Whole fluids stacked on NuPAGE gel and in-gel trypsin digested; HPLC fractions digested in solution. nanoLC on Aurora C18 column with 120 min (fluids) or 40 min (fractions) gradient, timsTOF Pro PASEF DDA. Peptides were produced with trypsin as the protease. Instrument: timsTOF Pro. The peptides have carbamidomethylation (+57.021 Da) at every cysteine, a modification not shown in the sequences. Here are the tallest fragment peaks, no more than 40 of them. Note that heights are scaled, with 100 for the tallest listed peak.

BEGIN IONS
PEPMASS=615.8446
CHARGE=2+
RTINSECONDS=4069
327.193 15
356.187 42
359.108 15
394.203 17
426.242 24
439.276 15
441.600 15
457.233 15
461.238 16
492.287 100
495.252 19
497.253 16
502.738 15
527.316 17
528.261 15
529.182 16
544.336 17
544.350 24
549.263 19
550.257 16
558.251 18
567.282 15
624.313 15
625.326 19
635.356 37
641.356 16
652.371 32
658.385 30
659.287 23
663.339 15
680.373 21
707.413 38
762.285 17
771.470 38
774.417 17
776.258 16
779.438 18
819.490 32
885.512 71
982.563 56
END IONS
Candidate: TFPNINQLVGK - high
Formula: C56H91N15O16
Mass error: -1.8 ppm
Explained intensity: 27%
Bonds covered: 4 of 10
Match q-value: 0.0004
Measured neutral mass: 1229.675 Da
Residues whose order the peaks leave open: T1-F2, N6-K11
Labelled peaks: 658.385 [y6], 771.470 [y7], 885.512 [y8], 982.563 [y9], 527.316 [y5-NH3], 641.356 [y6-NH3], 567.282 [int PNINQ], 680.373 [int PNINQL]